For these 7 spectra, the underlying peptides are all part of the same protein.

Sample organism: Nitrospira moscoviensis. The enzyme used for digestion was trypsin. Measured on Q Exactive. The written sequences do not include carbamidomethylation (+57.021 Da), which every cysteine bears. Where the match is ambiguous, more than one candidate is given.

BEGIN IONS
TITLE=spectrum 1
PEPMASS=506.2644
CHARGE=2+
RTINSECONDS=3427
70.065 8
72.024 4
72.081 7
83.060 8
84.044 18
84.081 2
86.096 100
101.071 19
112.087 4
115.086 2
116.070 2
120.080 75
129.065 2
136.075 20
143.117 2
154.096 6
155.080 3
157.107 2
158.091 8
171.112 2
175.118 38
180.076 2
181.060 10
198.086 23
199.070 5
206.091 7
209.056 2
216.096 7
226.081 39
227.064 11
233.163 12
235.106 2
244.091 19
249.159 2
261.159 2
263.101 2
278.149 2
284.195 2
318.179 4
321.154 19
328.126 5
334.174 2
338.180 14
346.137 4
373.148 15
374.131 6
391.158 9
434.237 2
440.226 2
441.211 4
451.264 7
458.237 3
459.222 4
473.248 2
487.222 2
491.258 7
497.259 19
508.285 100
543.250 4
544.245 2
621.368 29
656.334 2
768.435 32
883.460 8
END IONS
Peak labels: Q-NH3 immonium = 84.044 | L/I immonium = 86.096 | a1 = 101.071 | R-NH3 immonium = 112.087 | F immonium = 120.080 | Y immonium = 136.075 | internal IG-CO = 143.117 | y1-H2O = 157.107 | y1-NH3 = 158.091 | internal IG = 171.112 | y1 = 175.118 | a2 = 216.096 | b2-H2O = 226.081 | b2-NH3 = 227.064 | internal FI-CO = 233.163 | internal DF-CO = 235.106 | b2 = 244.091 | internal FI = 261.159 | internal DF = 263.101 | internal IGL = 284.195 | internal FIG = 318.179 | y2-NH3 = 321.154 | internal GLY = 334.174 | y2 = 338.180 | b3-H2O = 373.148 | b3-NH3 = 374.131 | b3 = 391.158 | y3-NH3 = 434.237 | y3 = 451.264 | y4-NH3 = 491.258 | precursor-H2O++ = 497.259 | y4 = 508.285 | b5-H2O = 543.250 | y5 = 621.368 | b6-H2O = 656.334 | y6 = 768.435 | y7 = 883.460
Sequences that fit: {"QDFIGLYR": "99%"}

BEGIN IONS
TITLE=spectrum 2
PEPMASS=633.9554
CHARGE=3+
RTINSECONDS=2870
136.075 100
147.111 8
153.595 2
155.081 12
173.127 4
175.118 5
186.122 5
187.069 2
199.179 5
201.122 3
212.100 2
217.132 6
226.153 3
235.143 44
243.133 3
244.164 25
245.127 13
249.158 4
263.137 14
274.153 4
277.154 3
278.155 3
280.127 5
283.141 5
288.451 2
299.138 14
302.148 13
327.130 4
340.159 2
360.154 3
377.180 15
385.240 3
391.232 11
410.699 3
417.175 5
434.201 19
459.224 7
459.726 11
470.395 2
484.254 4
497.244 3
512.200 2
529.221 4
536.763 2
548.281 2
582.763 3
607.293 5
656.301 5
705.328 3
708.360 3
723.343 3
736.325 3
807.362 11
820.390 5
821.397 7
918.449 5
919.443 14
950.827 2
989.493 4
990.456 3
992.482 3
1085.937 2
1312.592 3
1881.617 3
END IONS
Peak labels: Y immonium = 136.075 | y1 = 147.111 | internal GK = 186.122 | internal EG = 187.069 | a2 = 235.143 | b2-H2O = 245.127 | b2 = 263.137 | y2 = 278.155 | internal YY-CO = 299.138 | internal YY = 327.130 | y7-NH3++ = 360.154 | y9-H2O++ = 459.224 | y9-NH3++ = 459.726 | b10++ = 582.763 | y6 = 607.293 | y13++ = 656.301 | b5 = 736.325 | y8 = 807.362 | y9-NH3 = 918.449 | y10 = 992.482
Sequences that fit: {"YVYYFGDGKAEGASNMK": "99%"}

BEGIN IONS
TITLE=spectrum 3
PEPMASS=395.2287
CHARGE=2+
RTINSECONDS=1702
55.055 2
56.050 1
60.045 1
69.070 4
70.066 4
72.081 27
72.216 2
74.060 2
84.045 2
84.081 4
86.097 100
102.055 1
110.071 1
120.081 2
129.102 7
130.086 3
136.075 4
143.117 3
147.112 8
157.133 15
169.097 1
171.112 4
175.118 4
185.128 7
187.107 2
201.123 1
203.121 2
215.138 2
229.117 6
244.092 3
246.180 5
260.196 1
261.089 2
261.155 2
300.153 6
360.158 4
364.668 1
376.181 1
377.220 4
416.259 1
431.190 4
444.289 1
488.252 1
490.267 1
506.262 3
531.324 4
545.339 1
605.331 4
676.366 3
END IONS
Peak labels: V immonium = 72.081 | E-H2O immonium = 84.045 | K-NH3 immonium = 84.081 | L/I immonium = 86.097 | E immonium = 102.055 | y1-H2O = 129.102 | y1-NH3 = 130.086 | internal AV-CO = 143.117 | y1 = 147.112 | a2 = 157.133 | internal AV = 171.112 | b2 = 185.128 | internal VE-CO = 201.123 | internal VE = 229.117 | y2 = 246.180 | internal EM = 261.089 | internal AVE = 300.153 | internal VEM = 360.158 | y3 = 377.220 | internal AVEM = 431.190 | y4-H2O = 488.252 | y4 = 506.262 | y5 = 605.331 | y6 = 676.366
Sequences that fit: {"IAVEMVK": "99%"}

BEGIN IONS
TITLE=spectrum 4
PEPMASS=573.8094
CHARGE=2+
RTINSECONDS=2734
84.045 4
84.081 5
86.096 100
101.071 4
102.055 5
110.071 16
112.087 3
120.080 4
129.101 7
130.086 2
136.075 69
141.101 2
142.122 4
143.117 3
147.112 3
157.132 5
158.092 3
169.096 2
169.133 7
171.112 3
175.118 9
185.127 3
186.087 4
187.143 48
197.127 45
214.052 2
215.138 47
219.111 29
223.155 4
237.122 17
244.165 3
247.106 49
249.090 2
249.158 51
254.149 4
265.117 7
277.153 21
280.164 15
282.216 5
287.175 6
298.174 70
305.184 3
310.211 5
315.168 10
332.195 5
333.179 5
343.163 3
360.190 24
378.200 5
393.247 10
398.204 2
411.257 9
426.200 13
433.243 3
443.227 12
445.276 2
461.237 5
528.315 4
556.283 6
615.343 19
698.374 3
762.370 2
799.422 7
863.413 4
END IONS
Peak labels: E-H2O immonium = 84.045 | L/I immonium = 86.096 | E immonium = 102.055 | R-NH3 immonium = 112.087 | a2 = 143.117 | y1-NH3 = 158.092 | b2 = 171.112 | y1 = 175.118 | y5 = 615.343 | y6-CH4SO = 698.374 | y6 = 762.370 | y7-CH4SO = 799.422
Sequences that fit: {"LGITM[Oxidation]PEITR": "99%"}

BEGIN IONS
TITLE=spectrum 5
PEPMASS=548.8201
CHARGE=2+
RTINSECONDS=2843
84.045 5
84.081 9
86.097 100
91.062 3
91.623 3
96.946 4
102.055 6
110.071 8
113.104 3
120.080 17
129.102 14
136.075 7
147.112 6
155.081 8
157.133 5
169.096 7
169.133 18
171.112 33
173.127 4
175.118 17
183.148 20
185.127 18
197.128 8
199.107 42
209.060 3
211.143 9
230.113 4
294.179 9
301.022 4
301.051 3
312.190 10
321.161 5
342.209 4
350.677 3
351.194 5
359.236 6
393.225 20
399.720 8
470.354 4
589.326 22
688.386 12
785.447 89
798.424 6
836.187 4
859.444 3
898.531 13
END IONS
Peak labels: E-H2O immonium = 84.045 | L/I immonium = 86.097 | E immonium = 102.055 | internal LA-CO = 157.133 | internal PV-CO = 169.133 | a2 = 171.112 | y1 = 175.118 | internal PL-CO = 183.148 | internal LA = 185.127 | internal PV = 197.128 | b2 = 199.107 | internal PL = 211.143 | b3-H2O = 294.179 | b3 = 312.190 | y3-NH3 = 342.209 | y3 = 359.236 | y7++ = 393.225 | y5 = 589.326 | y7 = 785.447 | y8 = 898.531
Sequences that fit: {"TPLPVTELAR": "99%"}

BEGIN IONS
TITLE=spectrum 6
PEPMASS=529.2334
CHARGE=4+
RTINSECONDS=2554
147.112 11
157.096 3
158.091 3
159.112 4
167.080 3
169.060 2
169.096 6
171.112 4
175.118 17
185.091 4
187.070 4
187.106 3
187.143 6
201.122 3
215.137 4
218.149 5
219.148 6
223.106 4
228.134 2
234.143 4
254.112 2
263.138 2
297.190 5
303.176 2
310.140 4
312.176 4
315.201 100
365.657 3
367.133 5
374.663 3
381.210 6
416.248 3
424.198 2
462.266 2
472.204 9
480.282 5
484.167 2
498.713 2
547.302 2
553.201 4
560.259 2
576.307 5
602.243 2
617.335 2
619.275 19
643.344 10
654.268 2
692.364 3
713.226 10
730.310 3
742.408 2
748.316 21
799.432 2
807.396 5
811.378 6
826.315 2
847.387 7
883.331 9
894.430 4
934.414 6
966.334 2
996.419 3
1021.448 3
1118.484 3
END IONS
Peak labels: y1-NH3 = 158.091 | b2 = 171.112 | y1 = 175.118 | y4++ = 310.140 | y2 = 312.176 | y5-H2O++ = 365.657 | internal HGGD = 367.133 | y5++ = 374.663 | y6++ = 424.198 | y3 = 472.204 | b10++ = 498.713 | y4-NH3 = 602.243 | y4 = 619.275 | y5-H2O = 730.310 | y5 = 748.316 | y6 = 847.387 | y7 = 934.414 | b10 = 996.419 | y8 = 1021.448
Sequences that fit: {"LGICGEHGGDPSSVEFCHR": "99%"}

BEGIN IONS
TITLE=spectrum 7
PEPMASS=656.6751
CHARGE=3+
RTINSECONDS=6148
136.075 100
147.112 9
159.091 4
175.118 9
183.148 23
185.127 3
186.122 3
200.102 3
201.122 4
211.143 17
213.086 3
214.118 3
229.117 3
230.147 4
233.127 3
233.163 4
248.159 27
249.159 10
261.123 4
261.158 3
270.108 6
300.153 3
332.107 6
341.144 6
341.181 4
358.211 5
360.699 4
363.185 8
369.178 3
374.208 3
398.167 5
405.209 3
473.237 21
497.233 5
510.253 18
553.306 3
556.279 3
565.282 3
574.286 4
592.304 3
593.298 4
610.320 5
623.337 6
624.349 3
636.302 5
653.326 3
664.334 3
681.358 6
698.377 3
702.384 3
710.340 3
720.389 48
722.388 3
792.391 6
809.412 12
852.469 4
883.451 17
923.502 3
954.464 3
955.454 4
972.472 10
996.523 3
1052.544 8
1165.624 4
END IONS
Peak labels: Y immonium = 136.075 | y1 = 147.112 | internal PI-CO = 183.148 | internal LA = 185.127 | internal AQ = 200.102 | internal PI = 211.143 | internal PD = 213.086 | y2-H2O = 230.147 | internal YP-CO = 233.127 | internal IF-CO = 233.163 | y2 = 248.159 | internal YP = 261.123 | internal IF = 261.158 | internal GPD = 270.108 | internal PDQ = 341.144 | a4 = 341.181 | internal PIF = 358.211 | y6++ = 360.699 | y3 = 363.185 | b4 = 369.178 | internal LYP = 374.208 | internal GPDQ = 398.167 | internal QYL = 405.209 | internal PIFD = 473.237 | b5 = 497.233 | y4 = 510.253 | internal PIFDT = 574.286 | b6-H2O = 592.304 | b6 = 610.320 | y5 = 623.337 | internal PDQLAQ = 653.326 | b7 = 681.358 | y6-H2O = 702.384 | y6 = 720.389 | b8-NH3 = 792.391 | b8 = 809.412 | y7 = 883.451 | b9-H2O = 954.464 | b9-NH3 = 955.454 | b9 = 972.472
Sequences that fit: {"VGPDQLAQYLYPIFDTK": "99%"}

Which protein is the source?
Pyruvate, phosphate dikinase (ppdK, A0A0K2GF53).

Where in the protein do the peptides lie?
YVYYFGDGKAEGASNMK (5-21), TPLPVTELAR (291-300), IAVEMVK (353-359), VGPDQLAQYLYPIFDTK (372-388), QDFIGLYR (618-625), LGITMPEITR (695-704), LGICGEHGGDPSSVEFCHR (853-871).

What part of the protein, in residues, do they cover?
Covered residues: 88/935 (9%).